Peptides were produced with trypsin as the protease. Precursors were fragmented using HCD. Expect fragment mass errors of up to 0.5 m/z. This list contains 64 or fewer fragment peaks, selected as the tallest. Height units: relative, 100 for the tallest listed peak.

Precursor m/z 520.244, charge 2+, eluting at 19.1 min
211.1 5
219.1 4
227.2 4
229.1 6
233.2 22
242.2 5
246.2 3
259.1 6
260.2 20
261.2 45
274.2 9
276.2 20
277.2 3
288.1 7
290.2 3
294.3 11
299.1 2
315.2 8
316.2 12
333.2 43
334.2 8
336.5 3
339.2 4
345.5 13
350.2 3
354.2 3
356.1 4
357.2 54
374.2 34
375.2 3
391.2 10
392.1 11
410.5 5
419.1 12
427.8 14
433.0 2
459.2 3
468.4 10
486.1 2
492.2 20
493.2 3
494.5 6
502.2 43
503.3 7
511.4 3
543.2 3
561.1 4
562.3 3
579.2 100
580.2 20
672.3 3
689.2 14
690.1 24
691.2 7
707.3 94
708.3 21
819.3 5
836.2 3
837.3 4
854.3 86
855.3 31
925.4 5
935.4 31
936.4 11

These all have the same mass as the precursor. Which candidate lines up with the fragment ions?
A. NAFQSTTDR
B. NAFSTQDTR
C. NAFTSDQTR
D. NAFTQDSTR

Answer: A

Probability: 99%
Assigned peaks:
579.2	y5
707.3	y6
854.3	y7
333.2	b3
855.3	y7+i
708.3	y6+i
580.2	y5+i
492.2	y4
427.8	y7²⁺
689.2	y6-H2O
316.2	b3-NH3
391.2	y3
315.2	b3-H2O
925.4	y8
561.1	y5-H2O
493.2	y4+i
354.2	y6²⁺
836.2	y7-H2O